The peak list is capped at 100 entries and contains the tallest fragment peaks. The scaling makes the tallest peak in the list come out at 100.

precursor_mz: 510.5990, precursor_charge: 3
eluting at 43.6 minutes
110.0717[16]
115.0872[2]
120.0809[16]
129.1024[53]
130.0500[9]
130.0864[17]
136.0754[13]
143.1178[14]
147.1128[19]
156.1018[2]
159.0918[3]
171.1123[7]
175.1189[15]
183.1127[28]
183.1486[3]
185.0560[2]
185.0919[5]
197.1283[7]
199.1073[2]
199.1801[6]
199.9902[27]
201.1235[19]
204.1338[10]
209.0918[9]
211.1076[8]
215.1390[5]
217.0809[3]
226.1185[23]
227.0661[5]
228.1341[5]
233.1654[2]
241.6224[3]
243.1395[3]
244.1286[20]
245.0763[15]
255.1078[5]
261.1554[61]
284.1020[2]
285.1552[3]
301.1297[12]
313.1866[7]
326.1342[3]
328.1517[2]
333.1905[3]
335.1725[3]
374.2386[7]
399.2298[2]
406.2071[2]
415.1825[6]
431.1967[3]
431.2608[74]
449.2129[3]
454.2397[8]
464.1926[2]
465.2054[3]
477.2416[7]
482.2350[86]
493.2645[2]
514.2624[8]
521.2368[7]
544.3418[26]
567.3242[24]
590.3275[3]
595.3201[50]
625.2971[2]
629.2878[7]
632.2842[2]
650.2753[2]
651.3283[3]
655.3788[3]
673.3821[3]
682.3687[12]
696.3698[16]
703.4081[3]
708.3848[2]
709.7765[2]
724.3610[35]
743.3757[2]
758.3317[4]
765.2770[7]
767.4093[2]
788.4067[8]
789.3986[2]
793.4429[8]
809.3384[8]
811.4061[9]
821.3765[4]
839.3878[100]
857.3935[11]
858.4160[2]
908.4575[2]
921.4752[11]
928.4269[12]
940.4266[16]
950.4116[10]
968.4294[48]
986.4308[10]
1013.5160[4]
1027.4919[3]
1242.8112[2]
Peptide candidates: {"EVDRLEDELGINK": 0.99}
Modified residues: none
Precursor error: +1.2 ppm
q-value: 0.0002
From protein: Tropomyosin-1 (408414, A0A7M7GLV1)
Position in protein: 252-264
Stretches of unproven order: E1-V2, D3-E6
Peaks accounted for: y1-H2O 129.1024 | y1-NH3 130.0864 | internal-LG-CO 143.1178 | y1 147.1128 | internal-LG 171.1123 | a2 201.1235 | b2-H2O 211.1076 | internal-ED-CO 217.0809 | internal-ED-H2O 227.0661 | internal-IN 228.1341 | b4-H2O++ 241.6224 | y2-NH3 244.1286 | internal-ED 245.0763 | y2 261.1554 | internal-GIN 285.1552 | b3-H2O 326.1342 | y3 374.2386 | internal-RLE 399.2298 | internal-DELG 415.1825 | y4 431.2608 | b4-H2O 482.2350 | internal-DRLE 514.2624 | y5 544.3418 | b5-H2O 595.3201 | y11++ 651.3283 | y6-H2O 655.3788 | y6 673.3821 | b6-H2O 724.3610 | y7 788.4067 | b7-H2O 839.3878 | b7 857.3935 | b8-H2O 968.4294 | b8 986.4308 | y9-NH3 1013.5160

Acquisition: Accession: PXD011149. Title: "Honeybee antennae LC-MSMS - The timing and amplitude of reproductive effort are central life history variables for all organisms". The sample analysed here came from Apis mellifera. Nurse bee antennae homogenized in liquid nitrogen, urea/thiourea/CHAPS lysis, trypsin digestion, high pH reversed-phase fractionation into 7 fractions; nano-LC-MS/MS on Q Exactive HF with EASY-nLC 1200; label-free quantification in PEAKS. Digested with trypsin.